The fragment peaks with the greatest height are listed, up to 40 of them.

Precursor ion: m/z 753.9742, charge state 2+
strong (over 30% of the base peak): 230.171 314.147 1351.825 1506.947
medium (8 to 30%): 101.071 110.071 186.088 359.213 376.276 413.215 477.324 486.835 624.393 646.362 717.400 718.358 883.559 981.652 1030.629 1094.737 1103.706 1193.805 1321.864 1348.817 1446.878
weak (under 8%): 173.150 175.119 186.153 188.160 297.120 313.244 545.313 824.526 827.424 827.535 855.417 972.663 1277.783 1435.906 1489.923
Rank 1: ANQVLK[TMT6plex]FTK[TMT6plex] 0.99
Modifications: a TMT 6/10/11-plex tag on K6 and a TMT 6/10/11-plex tag on K9
Elemental formula: C64[13C]8H121N15[15N]2O17
Matched intensity: 65%
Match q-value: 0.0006
Observed mass: 1505.934 Da
Residues the ladder does not order: none
Ions assigned:
* 101.071 = immonium Q
* 186.088 = b2
* 230.171 = intact tag
* 297.120 = b3-NH3
* 314.147 = b3
* 376.276 = y1
* 413.215 = b4
* 477.324 = y2
* 624.393 = y3
* 883.559 = b6
* 981.652 = y4
* 1030.629 = b7
* 1094.737 = y5
* 1193.805 = y6
* 1321.864 = y7
* 1435.906 = y8
* 1506.947 = precursor

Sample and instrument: Organism of origin: Homo sapiens. Sample details: strain: iPSC line with NKX2-1 GFP and SFTPC tdTomato reporters; material: iPSC-derived alveolar epithelial type 2 cells; genotype: doxycycline-inducible KRAS G12D in AAVS1; extract: whole proteome; tmt mix: doxycycline vs vehicle. The protease used was trypsin. The spectra were recorded on Q Exactive HF-X. Charge deconvolution was applied to those fragments whose charge was readable.